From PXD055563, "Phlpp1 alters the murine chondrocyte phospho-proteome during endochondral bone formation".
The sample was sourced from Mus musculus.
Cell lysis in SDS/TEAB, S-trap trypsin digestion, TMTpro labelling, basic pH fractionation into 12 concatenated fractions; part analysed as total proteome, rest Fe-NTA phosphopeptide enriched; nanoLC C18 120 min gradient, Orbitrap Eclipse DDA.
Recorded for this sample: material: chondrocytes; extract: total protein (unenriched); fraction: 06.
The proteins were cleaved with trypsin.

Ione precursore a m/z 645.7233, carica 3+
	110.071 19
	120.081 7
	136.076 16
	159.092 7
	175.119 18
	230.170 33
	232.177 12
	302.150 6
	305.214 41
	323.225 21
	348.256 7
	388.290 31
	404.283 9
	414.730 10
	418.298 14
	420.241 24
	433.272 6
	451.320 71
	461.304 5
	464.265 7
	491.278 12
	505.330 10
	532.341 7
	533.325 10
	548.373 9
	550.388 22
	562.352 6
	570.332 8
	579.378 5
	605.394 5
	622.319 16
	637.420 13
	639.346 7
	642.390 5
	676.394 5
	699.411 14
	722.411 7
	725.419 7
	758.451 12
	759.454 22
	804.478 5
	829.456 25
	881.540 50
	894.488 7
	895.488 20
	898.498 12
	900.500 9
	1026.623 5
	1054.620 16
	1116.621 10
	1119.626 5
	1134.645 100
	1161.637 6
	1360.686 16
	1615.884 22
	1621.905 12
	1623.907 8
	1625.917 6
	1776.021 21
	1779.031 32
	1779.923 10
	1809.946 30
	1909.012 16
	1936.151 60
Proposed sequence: [+304.2071]-DAMK[+304.2071]PFSVK[+304.2071] [firm]
Chemical formula: C70[13C]21H150N14[15N]6O22S | Error: -0.0 ppm | Matched intensity: 35% | Organism: Mus musculus
Interpreted peaks: [(1134.645, "b5-17"), (451.320, "y1"), (881.540, "y5"), (305.214, "intact tag"), (420.241, "b1"), (550.388, "y2"), (622.319, "b3"), (1054.620, "b4"), (637.420, "y3"), (491.278, "b2"), (120.081, "imm(F)"), (1026.623, "a4")]